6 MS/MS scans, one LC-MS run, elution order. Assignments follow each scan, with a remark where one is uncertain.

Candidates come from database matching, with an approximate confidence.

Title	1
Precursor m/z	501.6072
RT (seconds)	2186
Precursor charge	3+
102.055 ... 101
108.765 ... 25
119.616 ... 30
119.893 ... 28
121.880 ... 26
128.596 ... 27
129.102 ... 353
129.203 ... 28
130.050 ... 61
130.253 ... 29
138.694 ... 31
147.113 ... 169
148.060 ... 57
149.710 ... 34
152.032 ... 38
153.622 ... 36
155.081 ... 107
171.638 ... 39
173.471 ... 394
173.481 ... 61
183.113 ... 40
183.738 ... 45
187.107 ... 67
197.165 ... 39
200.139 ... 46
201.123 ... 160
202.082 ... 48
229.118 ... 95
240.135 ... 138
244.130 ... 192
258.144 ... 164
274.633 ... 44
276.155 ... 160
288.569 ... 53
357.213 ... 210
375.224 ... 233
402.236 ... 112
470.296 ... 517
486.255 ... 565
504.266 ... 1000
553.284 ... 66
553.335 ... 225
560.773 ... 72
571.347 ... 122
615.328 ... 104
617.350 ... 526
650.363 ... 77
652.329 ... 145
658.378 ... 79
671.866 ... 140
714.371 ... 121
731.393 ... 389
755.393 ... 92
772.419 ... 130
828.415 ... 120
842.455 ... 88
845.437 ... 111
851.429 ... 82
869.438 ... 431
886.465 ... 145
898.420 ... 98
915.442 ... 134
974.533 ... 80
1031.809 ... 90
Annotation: no ion series assigned
Peptide candidates: no confident match

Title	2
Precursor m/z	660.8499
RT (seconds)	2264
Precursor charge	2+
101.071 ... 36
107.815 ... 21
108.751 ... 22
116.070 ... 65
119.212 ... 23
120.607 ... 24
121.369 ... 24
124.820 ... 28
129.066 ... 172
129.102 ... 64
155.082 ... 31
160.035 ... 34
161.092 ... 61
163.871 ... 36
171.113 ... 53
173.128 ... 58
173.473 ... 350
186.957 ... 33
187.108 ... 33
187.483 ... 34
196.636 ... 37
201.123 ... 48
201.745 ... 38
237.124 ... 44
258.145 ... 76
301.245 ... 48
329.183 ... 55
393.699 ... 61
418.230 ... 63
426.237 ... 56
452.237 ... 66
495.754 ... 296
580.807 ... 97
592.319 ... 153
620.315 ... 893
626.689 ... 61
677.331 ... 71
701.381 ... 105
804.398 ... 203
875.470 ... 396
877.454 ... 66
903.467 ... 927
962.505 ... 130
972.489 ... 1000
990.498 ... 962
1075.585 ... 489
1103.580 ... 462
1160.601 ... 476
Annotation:
mz,ion
161.09,y2
418.23,y5
701.38,y8
620.32,b5
804.40,b7
903.47,b8
452.24,b8^2
990.50,b9
495.75,b9^2
1103.58,b10
1160.60,b11
580.81,b11^2
393.70,b7-H2O^2
972.49,b9-H2O
237.12,a2
592.32,a5
875.47,a8
962.51,a9
1075.59,a10
129.07,int. GA
171.11,int. LG
173.13,int. SL-CO
187.11,int. SV
201.12,int. SL
258.15,int. SLG
329.18,int. SLGA
101.07,imm. Q
Peptide candidates:
- TYRAQPSVSLGAA | 95%
Modified residues: none | Mass error: +1.4 ppm | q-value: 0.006

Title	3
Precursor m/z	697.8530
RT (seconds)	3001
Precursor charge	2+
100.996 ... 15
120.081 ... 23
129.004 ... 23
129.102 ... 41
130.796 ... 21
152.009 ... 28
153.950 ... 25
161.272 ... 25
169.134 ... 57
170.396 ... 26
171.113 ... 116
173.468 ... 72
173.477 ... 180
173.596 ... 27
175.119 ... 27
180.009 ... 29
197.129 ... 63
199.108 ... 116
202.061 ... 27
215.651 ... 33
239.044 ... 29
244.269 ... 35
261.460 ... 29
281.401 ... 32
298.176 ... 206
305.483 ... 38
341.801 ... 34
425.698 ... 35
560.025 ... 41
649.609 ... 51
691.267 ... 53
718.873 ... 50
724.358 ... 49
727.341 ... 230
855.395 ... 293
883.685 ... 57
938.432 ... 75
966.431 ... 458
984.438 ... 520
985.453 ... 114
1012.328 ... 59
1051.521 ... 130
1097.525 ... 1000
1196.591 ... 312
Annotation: no ion series assigned
Peptide candidates: unassigned

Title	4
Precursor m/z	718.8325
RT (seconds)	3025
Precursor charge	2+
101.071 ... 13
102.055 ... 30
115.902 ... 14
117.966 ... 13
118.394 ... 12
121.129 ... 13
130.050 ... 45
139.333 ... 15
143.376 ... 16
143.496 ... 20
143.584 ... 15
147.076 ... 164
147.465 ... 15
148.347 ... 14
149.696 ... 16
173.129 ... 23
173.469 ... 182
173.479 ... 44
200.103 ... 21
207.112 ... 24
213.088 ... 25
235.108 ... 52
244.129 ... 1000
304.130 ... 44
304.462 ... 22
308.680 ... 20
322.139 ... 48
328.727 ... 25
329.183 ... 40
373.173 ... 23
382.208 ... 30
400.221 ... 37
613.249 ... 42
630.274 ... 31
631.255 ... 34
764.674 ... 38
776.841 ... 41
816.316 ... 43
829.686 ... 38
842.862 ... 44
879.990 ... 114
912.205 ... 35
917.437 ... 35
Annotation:
mz,ion
147.08,y1
244.13,y2
373.17,y3
631.26,y5
235.11,b2
322.14,b3
130.05,y1-NH3
613.25,y5-H2O
304.13,b3-H2O
917.44,b9-H2O
207.11,a2
200.10,int. QA
329.18,int. SIQ
400.22,int. SIQA
101.07,imm. Q
102.06,imm. E
Peptide candidates:
- AYSIQAATEEEPQ | 95%
Modified residues: none | Mass error: +2.6 ppm | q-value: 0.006

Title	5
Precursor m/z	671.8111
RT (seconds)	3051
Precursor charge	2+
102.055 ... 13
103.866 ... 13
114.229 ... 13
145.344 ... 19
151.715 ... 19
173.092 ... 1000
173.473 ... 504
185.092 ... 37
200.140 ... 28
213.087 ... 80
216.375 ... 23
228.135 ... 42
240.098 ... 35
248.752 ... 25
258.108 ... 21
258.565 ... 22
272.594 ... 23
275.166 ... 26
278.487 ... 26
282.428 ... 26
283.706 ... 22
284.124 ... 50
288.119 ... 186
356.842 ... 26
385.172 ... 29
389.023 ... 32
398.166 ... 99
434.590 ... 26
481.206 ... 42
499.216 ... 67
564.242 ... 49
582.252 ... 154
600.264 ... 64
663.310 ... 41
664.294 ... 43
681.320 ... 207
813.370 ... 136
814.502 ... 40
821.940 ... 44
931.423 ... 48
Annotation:
mz,ion
173.09,y2
288.12,y3
398.17,b4
499.22,b5
600.26,b6
813.37,b8
481.21,b5-H2O
582.25,b6-H2O
681.32,b7-H2O
185.09,int. PD-CO
200.14,int. NI-CO
213.09,int. PD
228.14,int. NI
284.12,int. PDA
385.17,int. PDAT
102.06,imm. E
Peptide candidates:
- NPDATTVNIEDPG | 99%
Modified residues: none | Mass error: +2.1 ppm | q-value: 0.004

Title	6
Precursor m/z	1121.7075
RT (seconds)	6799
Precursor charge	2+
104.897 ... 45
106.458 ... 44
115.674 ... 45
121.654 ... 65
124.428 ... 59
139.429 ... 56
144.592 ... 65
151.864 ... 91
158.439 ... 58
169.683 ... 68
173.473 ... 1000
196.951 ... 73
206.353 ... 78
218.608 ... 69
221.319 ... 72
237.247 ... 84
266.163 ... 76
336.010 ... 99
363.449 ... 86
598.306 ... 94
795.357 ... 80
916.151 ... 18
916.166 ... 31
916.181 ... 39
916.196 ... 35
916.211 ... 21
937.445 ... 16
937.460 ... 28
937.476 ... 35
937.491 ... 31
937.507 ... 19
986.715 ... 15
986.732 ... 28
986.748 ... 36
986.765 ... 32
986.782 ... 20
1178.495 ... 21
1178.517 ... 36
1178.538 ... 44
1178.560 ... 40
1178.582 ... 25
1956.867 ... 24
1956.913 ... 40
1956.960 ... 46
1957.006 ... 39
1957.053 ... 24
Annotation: no ion series assigned
Peptide candidates: not identified

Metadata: Organism(s): Homo sapiens. Sample conditions: material: B lymphoblastoid cells (EBV-transformed), HLA-DQ8 immunopurified peptides; extract: anti-HLA-DQ immunoaffinity, acid elution. There was no protease digestion in this experiment. The instrument was Orbitrap Fusion.